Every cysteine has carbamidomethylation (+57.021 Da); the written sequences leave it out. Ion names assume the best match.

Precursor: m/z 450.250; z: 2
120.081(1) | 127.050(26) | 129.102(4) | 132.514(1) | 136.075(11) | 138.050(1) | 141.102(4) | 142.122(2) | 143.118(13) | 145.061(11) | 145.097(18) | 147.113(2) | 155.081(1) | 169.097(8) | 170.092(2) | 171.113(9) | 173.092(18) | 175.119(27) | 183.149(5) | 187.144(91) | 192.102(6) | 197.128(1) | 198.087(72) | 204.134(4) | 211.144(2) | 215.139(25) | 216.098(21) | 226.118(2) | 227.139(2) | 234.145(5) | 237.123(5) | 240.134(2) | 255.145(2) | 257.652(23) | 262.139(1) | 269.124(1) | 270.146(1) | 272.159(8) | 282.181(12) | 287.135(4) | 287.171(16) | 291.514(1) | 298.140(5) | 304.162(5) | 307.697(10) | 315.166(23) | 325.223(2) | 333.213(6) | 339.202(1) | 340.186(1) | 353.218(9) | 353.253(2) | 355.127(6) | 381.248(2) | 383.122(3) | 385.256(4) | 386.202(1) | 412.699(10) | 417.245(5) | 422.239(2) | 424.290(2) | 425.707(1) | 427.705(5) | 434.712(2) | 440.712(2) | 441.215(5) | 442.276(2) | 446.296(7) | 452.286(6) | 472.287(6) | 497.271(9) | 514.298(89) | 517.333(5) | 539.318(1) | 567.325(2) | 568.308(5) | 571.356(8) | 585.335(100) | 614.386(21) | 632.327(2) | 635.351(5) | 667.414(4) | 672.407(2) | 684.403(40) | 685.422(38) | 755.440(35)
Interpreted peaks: 585.335 = y5, 514.298 = y4, 198.087 = b2-H2O, 684.403 = y6, 755.440 = y7, 175.119 = y1, 315.166 = b3, 257.652 = y4++, 216.098 = b2, 287.171 = a3, 143.118 = int. AV-CO, 282.181 = int. API, 145.061 = b1, 497.271 = y4-NH3, 171.113 = int. AV, 169.097 = int. AP, 304.162 = y2, 183.149 = int. PI-CO, 417.245 = y3, 568.308 = y5-NH3, 287.135 = y2-NH3, 141.102 = int. AP-CO, 381.248 = int. VAPI, 211.144 = int. PI, 567.325 = y5-H2O, 340.186 = int. PIE, 386.202 = b4, 339.202 = int. AVAP
Top candidate: [+43.0058]-TAVAPIER (highly likely, 90%)
Mods: carbamylation on the N-terminus
Molecular formula: C38H66N12O13
Bonds covered: 7 of 7
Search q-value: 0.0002
Measured neutral mass: 898.485 Da

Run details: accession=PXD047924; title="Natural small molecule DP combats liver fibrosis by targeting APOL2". The biological source of the sample is Homo sapiens. Conditions of this sample: strain: LX-2; material: hepatic stellate cells (live-cell labeling); comparison: 20 µM DP-PT probe versus 20 µM DP-PT probe plus 100 µM DP. Proteolysis was carried out with trypsin. Fragmentation by HCD; spectra measured on Q Exactive.